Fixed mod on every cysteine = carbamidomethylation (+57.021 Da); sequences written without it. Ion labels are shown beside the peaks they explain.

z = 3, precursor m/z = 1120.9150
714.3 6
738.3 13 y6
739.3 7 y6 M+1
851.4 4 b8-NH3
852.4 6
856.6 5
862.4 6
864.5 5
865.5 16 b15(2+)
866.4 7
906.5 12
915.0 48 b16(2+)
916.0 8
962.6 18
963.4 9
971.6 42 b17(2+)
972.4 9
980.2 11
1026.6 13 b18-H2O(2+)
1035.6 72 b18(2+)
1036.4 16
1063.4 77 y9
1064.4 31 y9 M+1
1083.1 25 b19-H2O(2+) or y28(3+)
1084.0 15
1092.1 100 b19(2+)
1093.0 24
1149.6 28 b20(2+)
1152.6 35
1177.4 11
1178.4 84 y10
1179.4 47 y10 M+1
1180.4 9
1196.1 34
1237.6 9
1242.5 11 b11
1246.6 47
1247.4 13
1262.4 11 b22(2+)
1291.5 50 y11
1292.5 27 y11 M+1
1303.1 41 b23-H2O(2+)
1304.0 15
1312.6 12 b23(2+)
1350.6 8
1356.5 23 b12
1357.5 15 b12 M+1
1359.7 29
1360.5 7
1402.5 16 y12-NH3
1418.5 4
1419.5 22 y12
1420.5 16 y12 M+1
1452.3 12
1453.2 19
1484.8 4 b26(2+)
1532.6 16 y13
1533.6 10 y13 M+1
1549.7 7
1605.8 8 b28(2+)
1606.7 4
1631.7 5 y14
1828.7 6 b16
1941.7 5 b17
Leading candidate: LTR[Label:13C(6)]PGSSYFNLNPFEVLQIDPEVTDEEIK[Label:2H(4)] (secure, 99%)
Mass error: +1.8 ppm | Explained intensity: 68% | Neutral mass: 3359.723 Da | Order not fixed by the main ion series: L1-L11, P13-E15, P21-E22, T24-E26, E27-I28

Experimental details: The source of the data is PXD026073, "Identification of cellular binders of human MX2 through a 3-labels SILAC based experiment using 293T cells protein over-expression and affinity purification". Species sampled: Homo sapiens. Conditions of this sample: strain: 293T; material: cell lysate; extract: streptavidin affinity purification. Digestion of the proteins employed trypsin. Instrument for these spectra: LTQ Orbitrap Velos. The fragment scans are low resolution (about ±0.5 m/z).